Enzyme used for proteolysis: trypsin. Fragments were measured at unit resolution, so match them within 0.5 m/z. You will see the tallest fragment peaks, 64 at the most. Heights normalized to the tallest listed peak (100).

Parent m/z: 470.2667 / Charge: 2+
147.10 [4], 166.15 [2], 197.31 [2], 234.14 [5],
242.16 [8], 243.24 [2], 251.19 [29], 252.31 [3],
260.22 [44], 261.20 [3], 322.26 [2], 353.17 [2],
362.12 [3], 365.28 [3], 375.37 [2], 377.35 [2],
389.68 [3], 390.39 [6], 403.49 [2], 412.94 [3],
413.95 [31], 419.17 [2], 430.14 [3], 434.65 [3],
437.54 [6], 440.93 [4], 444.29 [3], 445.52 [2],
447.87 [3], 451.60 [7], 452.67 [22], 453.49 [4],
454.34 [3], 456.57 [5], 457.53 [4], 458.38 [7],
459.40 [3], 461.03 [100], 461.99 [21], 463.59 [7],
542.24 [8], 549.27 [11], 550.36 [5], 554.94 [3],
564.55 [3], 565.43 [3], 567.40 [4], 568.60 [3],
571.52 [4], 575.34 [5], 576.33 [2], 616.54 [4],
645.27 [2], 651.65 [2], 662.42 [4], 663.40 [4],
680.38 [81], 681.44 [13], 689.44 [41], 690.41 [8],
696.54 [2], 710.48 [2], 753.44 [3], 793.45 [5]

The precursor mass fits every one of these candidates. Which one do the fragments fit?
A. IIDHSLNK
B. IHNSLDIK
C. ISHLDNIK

Answer: B, IHNSLDIK.

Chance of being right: 99%
Annotation: 147.10 y1 | 242.16 y2-18 | 251.19 b2 | 260.22 y2 | 365.28 b3 | 375.37 y3 | 413.95 y7(2+) | 461.03 precursor-18(2+) | 565.43 b5 | 575.34 y5 | 576.33 y5 isotope | 662.42 b6-18 | 663.40 b6-17 | 680.38 b6 | 681.44 b6 isotope | 689.44 y6 | 690.41 y6 isotope | 793.45 b7